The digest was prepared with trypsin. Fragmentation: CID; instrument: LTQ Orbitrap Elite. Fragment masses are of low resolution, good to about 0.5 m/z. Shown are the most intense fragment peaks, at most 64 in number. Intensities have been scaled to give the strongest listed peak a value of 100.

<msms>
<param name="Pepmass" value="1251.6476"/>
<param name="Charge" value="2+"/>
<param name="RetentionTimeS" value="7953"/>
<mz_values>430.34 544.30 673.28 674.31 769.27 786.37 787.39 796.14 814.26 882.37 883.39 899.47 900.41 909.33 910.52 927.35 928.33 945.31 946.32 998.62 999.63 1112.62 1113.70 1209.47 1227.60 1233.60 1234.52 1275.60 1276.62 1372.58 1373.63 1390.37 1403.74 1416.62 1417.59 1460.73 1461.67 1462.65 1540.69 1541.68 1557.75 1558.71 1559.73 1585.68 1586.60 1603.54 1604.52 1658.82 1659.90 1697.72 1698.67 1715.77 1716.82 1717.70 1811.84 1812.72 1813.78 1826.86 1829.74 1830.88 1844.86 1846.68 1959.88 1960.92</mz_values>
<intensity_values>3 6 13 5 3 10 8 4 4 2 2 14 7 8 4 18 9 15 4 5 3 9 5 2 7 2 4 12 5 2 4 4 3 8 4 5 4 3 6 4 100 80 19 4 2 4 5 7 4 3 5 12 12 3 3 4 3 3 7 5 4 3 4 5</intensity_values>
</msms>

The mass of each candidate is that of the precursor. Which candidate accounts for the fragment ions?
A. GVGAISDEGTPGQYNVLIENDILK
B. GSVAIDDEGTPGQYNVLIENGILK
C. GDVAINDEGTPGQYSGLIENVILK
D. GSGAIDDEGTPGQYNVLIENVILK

Answer: B

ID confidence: near certain
Interpreted peaks: {"y4": 430.34, "y5": 544.30, "y6": 673.28, "y7": 786.37, "y8": 899.47, "y9": 998.62, "y10": 1112.62, "y11": 1275.60, "y12": 1403.74, "y13": 1460.73, "y14": 1557.75, "y15": 1658.82, "y16": 1715.77, "y17": 1844.86, "y18": 1959.88, "b10": 945.31, "b13": 1227.60, "b16": 1603.54, "b18": 1829.74, "y8-NH3": 882.37, "y14-NH3": 1540.69, "y17-H2O": 1826.86, "b8-H2O": 769.27, "b10-H2O": 927.35, "b13-H2O": 1209.47, "b14-H2O": 1372.58, "b14-NH3": 1373.63, "b16-H2O": 1585.68, "b17-H2O": 1698.67, "b18-H2O": 1811.84, "b18-NH3": 1812.72, "y6 13C": 674.31, "y8 13C": 900.41, "b10-H2O 13C": 928.33, "b10 13C": 946.32, "y9 13C": 999.63, "y10 13C": 1113.70, "y11 13C": 1276.62, "y13 13C": 1461.67, "y14-NH3 13C": 1541.68, "y14 13C": 1558.71, "y15 13C": 1659.90, "b18-NH3 13C": 1813.78, "b18 13C": 1830.88, "y18 13C": 1960.92}